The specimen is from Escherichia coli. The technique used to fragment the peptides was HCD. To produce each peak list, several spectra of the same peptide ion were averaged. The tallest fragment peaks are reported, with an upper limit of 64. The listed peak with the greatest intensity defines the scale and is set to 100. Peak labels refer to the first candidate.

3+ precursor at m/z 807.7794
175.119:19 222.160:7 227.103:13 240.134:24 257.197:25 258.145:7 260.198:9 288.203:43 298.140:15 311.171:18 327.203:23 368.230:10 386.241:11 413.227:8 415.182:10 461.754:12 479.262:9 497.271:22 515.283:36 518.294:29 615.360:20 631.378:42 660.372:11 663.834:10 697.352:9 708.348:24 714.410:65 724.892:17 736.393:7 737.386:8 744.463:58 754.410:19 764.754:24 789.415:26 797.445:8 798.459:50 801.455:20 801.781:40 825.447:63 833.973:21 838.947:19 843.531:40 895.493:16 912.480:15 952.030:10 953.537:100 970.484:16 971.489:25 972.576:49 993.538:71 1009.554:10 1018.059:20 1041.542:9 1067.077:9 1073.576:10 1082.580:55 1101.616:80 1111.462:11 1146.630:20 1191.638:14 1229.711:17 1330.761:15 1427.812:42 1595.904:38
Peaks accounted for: y9 at 1101.62, y12++ at 714.41, y6 at 744.46, y14++ at 798.46, y8 at 972.58, y2 at 288.20, y5 at 631.38, y12 at 1427.81, p-H2O+++ at 801.78, y7 at 843.53, y14 at 1595.90, y4 at 518.29, b2-H2O at 240.13, int. PTK at 327.20, y10++ at 615.36, y1 at 175.12, y10 at 1229.71, y11 at 1330.76, y19-NH3++ at 1009.55, b2 at 258.15
Assignment: KEEP[+28.0313]AAATPAPTKEEVLLTEIR
How sure: 0.99
Chemical formula: C107H181N27O36 | Theoretical neutral mass: 2420.3163 Da | Order not fixed by the main ion series: K1-E2, E3-T8, P9-A10, T19-E20